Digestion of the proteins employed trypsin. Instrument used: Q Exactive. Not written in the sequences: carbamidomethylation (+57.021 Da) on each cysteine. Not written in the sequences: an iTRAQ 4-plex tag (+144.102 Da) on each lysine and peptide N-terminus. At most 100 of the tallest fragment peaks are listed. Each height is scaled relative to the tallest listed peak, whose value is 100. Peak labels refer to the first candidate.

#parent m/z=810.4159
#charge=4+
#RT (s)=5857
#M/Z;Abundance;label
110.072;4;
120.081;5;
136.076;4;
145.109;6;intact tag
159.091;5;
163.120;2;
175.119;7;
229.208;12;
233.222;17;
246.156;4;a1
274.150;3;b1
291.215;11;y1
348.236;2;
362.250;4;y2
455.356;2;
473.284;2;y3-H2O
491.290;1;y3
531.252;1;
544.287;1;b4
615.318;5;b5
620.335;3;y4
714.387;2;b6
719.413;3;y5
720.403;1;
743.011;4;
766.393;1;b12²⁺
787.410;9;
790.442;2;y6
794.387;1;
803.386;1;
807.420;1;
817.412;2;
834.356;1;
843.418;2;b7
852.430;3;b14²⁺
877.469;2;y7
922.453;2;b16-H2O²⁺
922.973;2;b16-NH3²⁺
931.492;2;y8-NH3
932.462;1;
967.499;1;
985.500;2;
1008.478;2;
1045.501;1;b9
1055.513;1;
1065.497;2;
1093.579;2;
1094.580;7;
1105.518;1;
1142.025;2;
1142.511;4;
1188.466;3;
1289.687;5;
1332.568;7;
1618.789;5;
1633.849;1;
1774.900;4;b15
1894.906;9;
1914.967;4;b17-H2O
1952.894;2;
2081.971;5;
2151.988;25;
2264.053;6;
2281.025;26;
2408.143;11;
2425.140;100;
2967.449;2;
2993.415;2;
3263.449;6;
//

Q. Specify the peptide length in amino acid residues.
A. 29 residues long.

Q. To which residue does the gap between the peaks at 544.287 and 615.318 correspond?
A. A residue mass of 71.037, that of alanine (A), matches the observed gap of 71.031.

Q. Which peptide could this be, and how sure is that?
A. {"EAAQAVESDVKDTAASAAESAASAVEEAK": "99%"}

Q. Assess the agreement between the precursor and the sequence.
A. The computed m/z is 810.4126; the error is therefore +4.0 ppm.

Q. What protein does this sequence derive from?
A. Ag473 (ag473, Q56V11), residues 27 to 55.

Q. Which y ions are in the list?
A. y1, y2, y3, y4, y5, y6 and y7.

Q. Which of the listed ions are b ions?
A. b1, b4, b5, b6, b7, b9, b12, b14 and b15.